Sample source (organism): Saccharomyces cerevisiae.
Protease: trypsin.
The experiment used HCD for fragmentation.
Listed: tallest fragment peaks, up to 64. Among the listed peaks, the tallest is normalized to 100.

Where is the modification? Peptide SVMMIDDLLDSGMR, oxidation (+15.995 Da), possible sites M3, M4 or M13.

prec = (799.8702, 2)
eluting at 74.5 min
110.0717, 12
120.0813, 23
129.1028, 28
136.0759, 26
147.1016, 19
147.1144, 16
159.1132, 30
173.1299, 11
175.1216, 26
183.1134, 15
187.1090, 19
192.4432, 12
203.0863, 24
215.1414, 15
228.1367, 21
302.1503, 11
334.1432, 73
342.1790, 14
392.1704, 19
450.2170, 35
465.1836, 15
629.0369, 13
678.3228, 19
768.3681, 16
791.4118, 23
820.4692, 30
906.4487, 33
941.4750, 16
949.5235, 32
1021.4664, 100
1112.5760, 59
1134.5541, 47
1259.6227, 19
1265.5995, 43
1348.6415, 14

M3 fits b3 at 334.1432 and y11 at 1265.5995; the alternative, M4, fails to. The modification must be on M3, not on M13, to fit b3 at 334.1432, y9 at 1021.4664 and y10 at 1134.5541. The modified residue is M3: SVM[Oxidation]MIDDLLDSGMR.

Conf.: very high, 99%
Ions assigned: y1 175.1216, y4 450.2170, y6 678.3228, y7 791.4118, y8 906.4487, y9 1021.4664, y10 1134.5541, y11 1265.5995, b2 187.1090, b3 334.1432, b4 465.1836, y12-CH4SO 1348.6415, a2 159.1132, M[Oxidation]MI internal 392.1704